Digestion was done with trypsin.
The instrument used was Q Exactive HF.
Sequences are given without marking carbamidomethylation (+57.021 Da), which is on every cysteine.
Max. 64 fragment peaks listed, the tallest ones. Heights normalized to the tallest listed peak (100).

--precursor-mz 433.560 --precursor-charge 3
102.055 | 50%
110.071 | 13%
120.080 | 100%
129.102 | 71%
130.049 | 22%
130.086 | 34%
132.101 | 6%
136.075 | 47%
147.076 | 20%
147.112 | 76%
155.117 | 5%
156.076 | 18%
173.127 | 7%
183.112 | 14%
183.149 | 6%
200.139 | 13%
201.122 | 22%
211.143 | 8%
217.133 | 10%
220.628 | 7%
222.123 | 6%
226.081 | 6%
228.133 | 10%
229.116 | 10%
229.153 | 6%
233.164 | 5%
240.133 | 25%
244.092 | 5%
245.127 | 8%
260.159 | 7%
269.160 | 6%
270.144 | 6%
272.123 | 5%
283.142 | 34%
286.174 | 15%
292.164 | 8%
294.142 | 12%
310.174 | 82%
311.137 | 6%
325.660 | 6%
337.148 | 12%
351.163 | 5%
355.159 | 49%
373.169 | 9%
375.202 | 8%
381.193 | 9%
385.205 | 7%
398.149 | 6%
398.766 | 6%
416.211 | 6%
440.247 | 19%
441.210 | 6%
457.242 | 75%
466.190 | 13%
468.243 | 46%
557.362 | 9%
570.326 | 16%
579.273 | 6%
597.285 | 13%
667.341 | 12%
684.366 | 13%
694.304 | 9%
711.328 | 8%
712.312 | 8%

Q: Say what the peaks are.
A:
147.112 y1 +K
310.174 y2 +Y
457.242 y3 +F
570.326 y4 +I
684.366 y5 +N
373.169 b3 +EKD
129.102 y1-H2O
130.086 y1-NH3
292.164 y2-H2O
147.076 y2-NH3++
667.341 y5-NH3
240.133 b2-H2O
355.159 b3-H2O
468.243 b4-H2O
597.285 b5-H2O
711.328 b6-H2O
712.312 b6-NH3
102.055 a1
200.139 internal NI-CO
201.122 internal DL-CO
226.081 internal EN-H2O
228.133 internal NI
229.116 internal DL
244.092 internal EN
283.142 internal FY-CO
311.137 internal FY
375.202 internal NIF
120.080 imm. F
136.075 imm. Y

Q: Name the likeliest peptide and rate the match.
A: EKDLENIFYK
Confidence: secure
Alternatives: -